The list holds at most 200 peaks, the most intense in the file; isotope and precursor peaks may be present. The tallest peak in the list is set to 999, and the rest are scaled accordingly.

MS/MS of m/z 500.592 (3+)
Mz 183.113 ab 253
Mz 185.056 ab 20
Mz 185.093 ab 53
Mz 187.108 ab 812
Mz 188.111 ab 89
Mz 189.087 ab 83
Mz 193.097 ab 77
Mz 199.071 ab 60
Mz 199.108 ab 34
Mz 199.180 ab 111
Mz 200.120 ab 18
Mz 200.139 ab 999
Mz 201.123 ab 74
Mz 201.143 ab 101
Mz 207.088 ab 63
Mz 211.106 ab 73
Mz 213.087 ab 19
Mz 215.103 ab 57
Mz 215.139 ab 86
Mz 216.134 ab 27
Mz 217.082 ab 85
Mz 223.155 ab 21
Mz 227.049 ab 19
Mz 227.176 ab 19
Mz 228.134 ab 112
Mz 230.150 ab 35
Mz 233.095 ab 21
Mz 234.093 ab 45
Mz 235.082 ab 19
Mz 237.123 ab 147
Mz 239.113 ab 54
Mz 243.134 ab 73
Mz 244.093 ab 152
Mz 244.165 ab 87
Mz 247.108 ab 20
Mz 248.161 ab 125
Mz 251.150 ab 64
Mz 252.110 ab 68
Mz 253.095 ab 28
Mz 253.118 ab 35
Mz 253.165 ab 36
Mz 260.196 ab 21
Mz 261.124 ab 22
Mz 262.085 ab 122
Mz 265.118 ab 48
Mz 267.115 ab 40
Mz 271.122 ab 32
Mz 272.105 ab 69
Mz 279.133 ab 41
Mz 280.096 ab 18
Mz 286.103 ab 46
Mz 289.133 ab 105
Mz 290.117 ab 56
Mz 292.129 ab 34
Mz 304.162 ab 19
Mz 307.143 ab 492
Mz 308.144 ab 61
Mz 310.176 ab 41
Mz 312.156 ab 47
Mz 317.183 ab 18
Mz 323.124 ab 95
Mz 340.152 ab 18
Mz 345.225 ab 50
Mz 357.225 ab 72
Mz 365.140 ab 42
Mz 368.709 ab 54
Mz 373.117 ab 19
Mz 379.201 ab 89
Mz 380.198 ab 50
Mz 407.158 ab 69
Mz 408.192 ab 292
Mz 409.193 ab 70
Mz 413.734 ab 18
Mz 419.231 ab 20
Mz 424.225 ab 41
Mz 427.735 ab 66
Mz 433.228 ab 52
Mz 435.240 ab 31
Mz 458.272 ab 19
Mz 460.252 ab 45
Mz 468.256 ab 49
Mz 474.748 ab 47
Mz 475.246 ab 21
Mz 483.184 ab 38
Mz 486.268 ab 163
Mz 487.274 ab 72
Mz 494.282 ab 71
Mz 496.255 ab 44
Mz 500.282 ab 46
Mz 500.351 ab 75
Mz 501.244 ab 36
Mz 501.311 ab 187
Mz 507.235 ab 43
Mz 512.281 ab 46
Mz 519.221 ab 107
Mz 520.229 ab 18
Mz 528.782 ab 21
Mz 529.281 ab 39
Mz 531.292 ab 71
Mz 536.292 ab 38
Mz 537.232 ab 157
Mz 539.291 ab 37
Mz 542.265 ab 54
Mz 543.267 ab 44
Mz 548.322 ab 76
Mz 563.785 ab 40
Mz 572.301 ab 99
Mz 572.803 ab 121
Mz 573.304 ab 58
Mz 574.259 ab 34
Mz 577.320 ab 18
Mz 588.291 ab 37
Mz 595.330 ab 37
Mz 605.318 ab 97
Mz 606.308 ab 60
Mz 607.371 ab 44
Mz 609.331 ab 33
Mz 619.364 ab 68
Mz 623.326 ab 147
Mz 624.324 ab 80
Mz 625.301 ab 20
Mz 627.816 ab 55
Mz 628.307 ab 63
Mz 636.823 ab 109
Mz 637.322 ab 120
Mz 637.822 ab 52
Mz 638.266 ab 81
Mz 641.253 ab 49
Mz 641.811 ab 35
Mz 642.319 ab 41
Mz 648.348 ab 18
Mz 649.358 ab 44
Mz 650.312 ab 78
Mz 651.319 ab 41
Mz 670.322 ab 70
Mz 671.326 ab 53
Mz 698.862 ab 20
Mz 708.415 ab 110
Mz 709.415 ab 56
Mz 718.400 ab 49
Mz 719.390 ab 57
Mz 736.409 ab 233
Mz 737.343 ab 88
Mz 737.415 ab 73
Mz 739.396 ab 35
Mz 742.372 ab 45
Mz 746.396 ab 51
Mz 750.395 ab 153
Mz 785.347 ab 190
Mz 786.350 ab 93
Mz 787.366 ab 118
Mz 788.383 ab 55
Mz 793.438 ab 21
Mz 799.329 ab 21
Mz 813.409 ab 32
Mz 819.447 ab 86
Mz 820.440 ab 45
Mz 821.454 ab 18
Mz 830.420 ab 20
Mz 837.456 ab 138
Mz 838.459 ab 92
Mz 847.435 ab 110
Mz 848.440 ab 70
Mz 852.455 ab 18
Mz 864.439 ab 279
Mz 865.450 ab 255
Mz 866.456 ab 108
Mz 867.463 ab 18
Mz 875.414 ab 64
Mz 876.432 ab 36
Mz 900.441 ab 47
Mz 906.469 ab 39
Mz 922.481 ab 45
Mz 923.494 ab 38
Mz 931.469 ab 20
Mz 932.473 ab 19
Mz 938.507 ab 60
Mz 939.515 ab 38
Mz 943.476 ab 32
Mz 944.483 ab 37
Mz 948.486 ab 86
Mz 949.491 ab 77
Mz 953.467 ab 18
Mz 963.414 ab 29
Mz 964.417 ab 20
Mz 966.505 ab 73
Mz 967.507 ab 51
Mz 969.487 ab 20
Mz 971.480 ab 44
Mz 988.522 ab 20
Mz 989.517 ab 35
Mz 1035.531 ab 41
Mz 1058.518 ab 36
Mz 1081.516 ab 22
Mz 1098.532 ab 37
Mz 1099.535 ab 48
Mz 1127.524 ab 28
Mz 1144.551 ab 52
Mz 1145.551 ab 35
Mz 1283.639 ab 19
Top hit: NIESIRHLETC(+57.02)K
Reliability: very strong, 99%
Molecular formula: C62H106N20O21S | Calculated monoisotopic mass: 1498.7562 Da | Share of listed intensity explained: 29% | Bond coverage: 9 of 11 | Taxon: Leishmania mexicana
Matched peaks:
m/z 200.139: a2
m/z 307.143: y2
m/z 408.192: y3
m/z 486.268: internal ESIR
m/z 537.232: y4
m/z 572.803: y9^2 13C
m/z 637.322: y10^2 13C
m/z 787.366: y6
m/z 228.134: b2
m/z 636.823: y10^2
m/z 519.221: y4-H2O
m/z 289.133: y2-H2O
m/z 201.143: a2 13C
m/z 572.301: y9^2
m/z 650.312: y5
m/z 211.106: b2-NH3
m/z 487.274: internal ESIR 13C
m/z 357.225: internal SIR
m/z 494.282: internal SIRH
m/z 409.193: y3 13C
m/z 628.307: y10-NH3^2
m/z 308.144: y2 13C
m/z 573.304: y9^2 13C2
m/z 290.117: y2-NH3
m/z 627.816: y10-H2O^2
m/z 637.822: y10^2 13C2
m/z 651.319: y5 13C
m/z 563.785: y9-NH3^2
m/z 536.292: internal RHLE
m/z 944.483: y7 13C
m/z 539.291: b5-H2O
m/z 943.476: y7
m/z 528.782: y8^2
m/z 340.152: b3-NH3

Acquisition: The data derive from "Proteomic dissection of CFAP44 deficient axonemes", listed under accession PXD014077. Sample origin: Leishmania mexicana MHOM/GT/2001/U1103. Recorded for this sample: strain: MHOM/GT/2001/U1103 Cas9 T7; material: flagellar skeletons (axonemes) of promastigotes; genotype: parental (Cas9 T7); extract: detergent- and salt-insoluble flagellar skeleton fraction. For digestion, trypsin was used. Instrument and fragmentation method: Q Exactive, HCD.